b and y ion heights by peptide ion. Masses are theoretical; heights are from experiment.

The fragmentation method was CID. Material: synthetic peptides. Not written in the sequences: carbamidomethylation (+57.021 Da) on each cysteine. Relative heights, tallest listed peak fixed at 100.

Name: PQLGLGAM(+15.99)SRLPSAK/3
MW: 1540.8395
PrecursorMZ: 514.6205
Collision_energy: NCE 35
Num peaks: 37
147.113 1 y1
201.621 1 y4++
218.150 1 y2
226.119 26 b2
258.163 1 y5++
305.182 1 y3
336.214 1 y6++
339.203 11 b3
379.730 1 y7++
396.224 1 b4
402.235 3 y4
453.247 1 y8++
488.766 2 y9++
509.308 57 b5
515.319 1 y5
517.277 1 y10++
566.330 1 b6
570.813 12 b11++
573.819 7 y11++
602.329 74 y12++
619.340 1 b12++
637.367 1 b7
658.871 100 y13++
662.856 2 b13++
671.420 1 y6
698.374 7 b14++
722.901 30 y14++
758.452 1 y7
784.402 1 b8
871.434 1 b9
905.487 1 y8
976.524 1 y9
1027.535 1 b10
1033.546 1 y10
1140.619 1 b11
1146.630 1 y11
1203.651 1 y12

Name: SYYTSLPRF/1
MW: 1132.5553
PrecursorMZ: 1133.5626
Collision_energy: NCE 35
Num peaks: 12
414.166 6 b3
419.240 34 y3
515.214 21 b4
532.324 23 y4
602.246 3 b5
619.356 19 y5
715.330 15 b6
720.404 15 y6
812.383 1 b7
883.467 14 y7
968.484 100 b8
1046.531 5 y8

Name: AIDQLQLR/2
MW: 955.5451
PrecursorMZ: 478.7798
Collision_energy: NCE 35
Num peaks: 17
175.119 9 y1
185.128 21 b2
265.176 1 y4++
288.203 22 y2
300.155 8 b3
329.206 1 y5++
386.719 16 y6++
416.262 30 y3
428.214 10 b4
443.261 5 y7++
529.346 21 y4
541.298 15 b5
657.404 14 y5
669.357 11 b6
772.431 100 y6
782.441 10 b7
885.515 1 y7

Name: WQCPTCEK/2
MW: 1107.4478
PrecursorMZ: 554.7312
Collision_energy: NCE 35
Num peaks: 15
269.121 1 y4++
276.155 1 y2
315.145 31 b2
317.647 1 y5++
397.662 2 y6++
436.186 2 y3
461.691 3 y7++
475.176 20 b3
537.234 8 y4
634.286 36 y5
673.276 1 b5
794.317 100 y6
833.307 1 b6
922.376 3 y7
962.349 2 b7